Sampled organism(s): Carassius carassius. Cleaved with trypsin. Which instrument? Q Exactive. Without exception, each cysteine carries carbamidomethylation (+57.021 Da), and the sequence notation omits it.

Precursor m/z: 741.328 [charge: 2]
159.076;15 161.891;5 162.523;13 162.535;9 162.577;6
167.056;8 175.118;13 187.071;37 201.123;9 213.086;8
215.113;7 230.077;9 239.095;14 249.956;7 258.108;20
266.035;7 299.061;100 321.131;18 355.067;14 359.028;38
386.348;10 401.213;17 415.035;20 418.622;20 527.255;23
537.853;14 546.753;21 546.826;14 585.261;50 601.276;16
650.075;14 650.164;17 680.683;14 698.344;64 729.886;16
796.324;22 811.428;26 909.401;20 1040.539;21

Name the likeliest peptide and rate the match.
  DAASDLLLDS(+79.97)PER (99%)

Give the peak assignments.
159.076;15 [a2] 161.891;5 [n/a] 162.523;13 [n/a] 162.535;9 [n/a] 162.577;6 [n/a]
167.056;8 [n/a] 175.118;13 [y1] 187.071;37 [b2] 201.123;9 [n/a] 213.086;8 [n/a]
215.113;7 [n/a] 230.077;9 [n/a] 239.095;14 [n/a] 249.956;7 [n/a] 258.108;20 [b3]
266.035;7 [n/a] 299.061;100 [n/a] 321.131;18 [n/a] 355.067;14 [n/a] 359.028;38 [n/a]
386.348;10 [n/a] 401.213;17 [y3] 415.035;20 [n/a] 418.622;20 [n/a] 527.255;23 [n/a]
537.853;14 [n/a] 546.753;21 [n/a] 546.826;14 [n/a] 585.261;50 [y5-H3PO4] 601.276;16 [n/a]
650.075;14 [n/a] 650.164;17 [n/a] 680.683;14 [n/a] 698.344;64 [y6-H3PO4] 729.886;16 [n/a]
796.324;22 [y6] 811.428;26 [y7-H3PO4] 909.401;20 [y7] 1040.539;21 [n/a]

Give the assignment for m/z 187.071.
The annotation at m/z 187.071 is b2, which stands for the first 2 residues (DA), charge 1+.